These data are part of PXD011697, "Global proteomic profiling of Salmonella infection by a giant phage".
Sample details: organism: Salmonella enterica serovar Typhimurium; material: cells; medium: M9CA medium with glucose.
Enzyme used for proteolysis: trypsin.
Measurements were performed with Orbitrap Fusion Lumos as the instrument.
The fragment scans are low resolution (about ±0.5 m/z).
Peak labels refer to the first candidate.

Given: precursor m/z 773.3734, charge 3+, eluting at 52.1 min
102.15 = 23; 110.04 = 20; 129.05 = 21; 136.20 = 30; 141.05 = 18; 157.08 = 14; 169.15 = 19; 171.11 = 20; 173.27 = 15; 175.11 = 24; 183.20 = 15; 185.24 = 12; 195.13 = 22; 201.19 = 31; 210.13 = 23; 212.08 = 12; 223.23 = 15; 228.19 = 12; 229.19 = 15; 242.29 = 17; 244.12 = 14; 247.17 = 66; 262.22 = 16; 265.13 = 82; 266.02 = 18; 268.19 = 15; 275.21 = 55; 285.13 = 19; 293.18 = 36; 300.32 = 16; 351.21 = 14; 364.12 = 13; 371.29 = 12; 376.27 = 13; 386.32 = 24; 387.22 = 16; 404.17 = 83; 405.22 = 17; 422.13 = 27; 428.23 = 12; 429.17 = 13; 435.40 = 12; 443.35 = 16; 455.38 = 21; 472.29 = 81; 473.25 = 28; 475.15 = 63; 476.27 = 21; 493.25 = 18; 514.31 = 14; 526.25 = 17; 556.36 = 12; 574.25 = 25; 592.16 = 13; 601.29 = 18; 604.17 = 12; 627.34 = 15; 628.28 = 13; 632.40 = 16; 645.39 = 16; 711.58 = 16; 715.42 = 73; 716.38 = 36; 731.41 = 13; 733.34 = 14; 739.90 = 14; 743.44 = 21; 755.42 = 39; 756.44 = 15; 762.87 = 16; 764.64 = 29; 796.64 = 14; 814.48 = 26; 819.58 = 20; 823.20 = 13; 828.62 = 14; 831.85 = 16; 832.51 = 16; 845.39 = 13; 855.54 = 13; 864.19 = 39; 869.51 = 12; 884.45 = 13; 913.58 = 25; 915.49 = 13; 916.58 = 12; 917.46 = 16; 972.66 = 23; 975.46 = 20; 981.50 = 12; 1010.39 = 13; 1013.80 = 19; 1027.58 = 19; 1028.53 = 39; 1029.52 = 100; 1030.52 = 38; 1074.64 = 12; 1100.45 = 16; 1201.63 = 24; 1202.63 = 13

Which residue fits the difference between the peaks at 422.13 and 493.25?
The step is 71.12; alanine (A) has residue mass 71.04 and matches it.

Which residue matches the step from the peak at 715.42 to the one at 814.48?
The observed gap, 99.06, agrees with the residue mass of valine (V), 99.07.

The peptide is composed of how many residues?
22 residues long.

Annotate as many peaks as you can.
{"y1": 175.11, "y2": 262.22, "y4": 472.29, "y5": 601.29, "y6": 715.42, "y7": 814.48, "y8": 915.49, "y10": 1029.52, "y12": 1201.63, "y14^2": 743.44, "y16^2": 828.62, "y17^2": 864.19, "y18^2": 913.58, "y20^2": 1013.80, "b2": 293.18, "b3": 422.13, "b4": 493.25, "b4^2": 247.17, "y1-H2O": 157.08, "y2-H2O": 244.12, "b2-H2O": 275.21, "b3-H2O": 404.17, "b4-H2O": 475.15, "b5-H2O": 574.25, "a2": 265.13, "b12^2 or b6-H2O": 645.39, "b19^2 or y9": 972.66, "imm. H": 110.04, "imm. Y": 136.20, "b3-H2O+i": 405.22, "y4+i": 473.25, "b4-H2O+i": 476.27, "y6+i": 716.38, "y10+i": 1030.52, "y12+i": 1202.63}

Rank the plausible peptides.
EYEAVAIGHM[+15.9949]TAGGTVNEPISR (confidence 0.99)

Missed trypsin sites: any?
Zero missed sites.

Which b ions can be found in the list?
b2, b3 and b4.

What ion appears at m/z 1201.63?
m/z 1201.63 is y12: the last 12 residues (TAGGTVNEPISR), charge 1+.